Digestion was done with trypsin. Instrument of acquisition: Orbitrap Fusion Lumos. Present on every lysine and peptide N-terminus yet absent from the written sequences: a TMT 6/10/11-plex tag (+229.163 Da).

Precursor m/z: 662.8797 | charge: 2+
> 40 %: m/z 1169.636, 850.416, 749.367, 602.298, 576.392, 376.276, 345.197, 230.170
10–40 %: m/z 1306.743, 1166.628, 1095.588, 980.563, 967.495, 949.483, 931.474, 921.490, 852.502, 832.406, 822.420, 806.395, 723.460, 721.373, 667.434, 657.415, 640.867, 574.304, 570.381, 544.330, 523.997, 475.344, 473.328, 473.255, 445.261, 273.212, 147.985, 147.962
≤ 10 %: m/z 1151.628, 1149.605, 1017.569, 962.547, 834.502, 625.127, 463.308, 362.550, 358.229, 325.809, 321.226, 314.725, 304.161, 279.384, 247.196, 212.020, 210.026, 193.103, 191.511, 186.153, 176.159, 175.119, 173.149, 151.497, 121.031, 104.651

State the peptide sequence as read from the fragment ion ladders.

The precursor ion (m/z 662.8797, charge 2+) has a neutral mass of 1323.745 Da.

y series, reading in from the C-terminus, initial value water plus a proton (19.018):
y1 376.276: +357.258 = K(+229.16)
y2 475.344: +99.068 = V
y3 576.392: +101.048 = T
y4 723.460: +147.068 = F
y5 852.502: +129.042 = E
y6 980.563: +128.061 = Q
Spacing between the final y ion and MH+: 344.19 = D with the terminal +229.16

Stepping through the b ions from the N-terminus, beginning from a proton (1.007):
b1 345.197: +344.190 = D with the terminal +229.16
b2 473.255: +128.058 = Q
b3 602.298: +129.043 = E
b4 749.367: +147.069 = F
b5 850.416: +101.049 = T
b6 949.483: +99.067 = V
Gap from the last b ion to MH+ - H2O: 357.26 = K(+229.16)

Match: DQEFTVK, calculated mass 1323.744 Da.

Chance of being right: 0.99
Identified fragments: 376.276 is y1, 475.344 is y2, 576.392 is y3, 723.460 is y4, 852.502 is y5, 980.563 is y6, 345.197 is b1, 473.255 is b2, 602.298 is b3, 749.367 is b4, 850.416 is b5, 949.483 is b6, 962.547 is y6-H2O, 832.406 is b5-H2O, 931.474 is b6-H2O, 445.261 is a2, 574.304 is a3, 721.373 is a4, 822.420 is a5, 921.490 is a6, 230.170 is tag ion